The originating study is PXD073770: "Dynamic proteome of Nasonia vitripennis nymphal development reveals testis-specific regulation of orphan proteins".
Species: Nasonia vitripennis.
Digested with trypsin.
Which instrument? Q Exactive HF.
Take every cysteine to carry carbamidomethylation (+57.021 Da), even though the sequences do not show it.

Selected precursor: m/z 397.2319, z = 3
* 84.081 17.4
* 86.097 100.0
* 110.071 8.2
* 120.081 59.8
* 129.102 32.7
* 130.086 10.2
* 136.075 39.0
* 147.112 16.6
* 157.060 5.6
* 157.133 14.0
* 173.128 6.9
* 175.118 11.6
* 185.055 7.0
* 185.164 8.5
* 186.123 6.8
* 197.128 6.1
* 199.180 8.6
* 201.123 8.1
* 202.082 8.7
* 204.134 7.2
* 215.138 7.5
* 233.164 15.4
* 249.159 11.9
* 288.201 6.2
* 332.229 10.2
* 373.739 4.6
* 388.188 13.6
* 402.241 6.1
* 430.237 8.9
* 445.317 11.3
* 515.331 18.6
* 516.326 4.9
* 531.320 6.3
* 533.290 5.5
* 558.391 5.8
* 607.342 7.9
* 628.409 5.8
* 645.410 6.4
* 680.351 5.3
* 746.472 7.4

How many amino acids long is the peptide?
11 residues in total.

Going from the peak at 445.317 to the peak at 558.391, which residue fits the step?
Observed 113.074, residue mass 113.084, matched to leucine or isoleucine (L/I).

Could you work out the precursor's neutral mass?
With 1.00728 as the proton mass, (m/z − 1.00728) × 3 = 1188.674 Da.

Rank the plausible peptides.
- SNELTSLLGKK (0.98)

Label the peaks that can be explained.
y1+ at 147.11, y3+ at 332.23, y4+ at 445.32, y5+ at 558.39, y7+ at 746.47, y7++ at 373.74, b2+ at 202.08, y1-H2O+ at 129.10, y1-NH3+ at 130.09, y6-NH3+ at 628.41, b2-NH3+ at 185.06, immonium K-NH3 at 84.08, immonium L/I at 86.10

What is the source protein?
Pyrroline-5-carboxylate reductase (100122100, A0A7M7TCD7), residues 272 to 282.

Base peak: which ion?
The m/z 86.097 peak is immonium L/I, meaning the immonium ion of leucine or isoleucine.

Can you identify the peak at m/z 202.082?
At m/z 202.082 the ion is b2+, which denotes the first 2 residues (SN), charge 1+.

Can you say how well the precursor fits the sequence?
Compared with the calculated m/z (397.2311), the error amounts to +2.1 ppm.